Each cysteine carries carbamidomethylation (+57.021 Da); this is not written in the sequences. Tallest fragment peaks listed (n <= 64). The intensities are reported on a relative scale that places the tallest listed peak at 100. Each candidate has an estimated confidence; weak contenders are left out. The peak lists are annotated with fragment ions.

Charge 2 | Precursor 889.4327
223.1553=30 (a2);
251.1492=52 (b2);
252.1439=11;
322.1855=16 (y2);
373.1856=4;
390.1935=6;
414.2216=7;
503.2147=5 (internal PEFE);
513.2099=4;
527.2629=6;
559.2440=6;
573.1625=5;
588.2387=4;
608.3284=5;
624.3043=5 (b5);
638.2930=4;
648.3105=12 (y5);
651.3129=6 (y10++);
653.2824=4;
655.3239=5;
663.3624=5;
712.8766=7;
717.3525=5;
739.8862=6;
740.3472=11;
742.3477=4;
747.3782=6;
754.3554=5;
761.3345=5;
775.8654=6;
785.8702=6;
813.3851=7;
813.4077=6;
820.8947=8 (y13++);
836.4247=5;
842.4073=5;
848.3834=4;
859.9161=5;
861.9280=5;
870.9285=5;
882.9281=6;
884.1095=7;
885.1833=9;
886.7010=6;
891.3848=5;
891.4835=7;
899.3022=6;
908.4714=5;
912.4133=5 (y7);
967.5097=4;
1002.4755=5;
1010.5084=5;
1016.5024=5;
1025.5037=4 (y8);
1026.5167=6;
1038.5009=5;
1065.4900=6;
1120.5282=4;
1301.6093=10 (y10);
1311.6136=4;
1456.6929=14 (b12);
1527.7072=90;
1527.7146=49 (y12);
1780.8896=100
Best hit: HIPEFEITYNPDFR, probability 0.99
Elemental formula: C83H116N20O24; Calculated monoisotopic mass: 1776.8471 Da; Precursor error: +2.1 ppm; Backbone bonds with an ion: 8 of 13; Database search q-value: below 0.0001; Source protein: Nucleoside-diphosphate-sugar epimerase (SAMN05444388_101748, A0A1M5H8S7); Location: 259-272; Taxon: Flavobacterium johnsoniae; Stretches of unproven order: P3-E4, T8-Y9, N10-D12, F13-R14

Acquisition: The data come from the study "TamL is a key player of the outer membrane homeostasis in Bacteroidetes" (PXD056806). In terms of species, the sample is from Flavobacterium johnsoniae. Recorded for this sample: medium: CYE medium. The protease used was trypsin. Measurements were performed with timsTOF Pro as the instrument.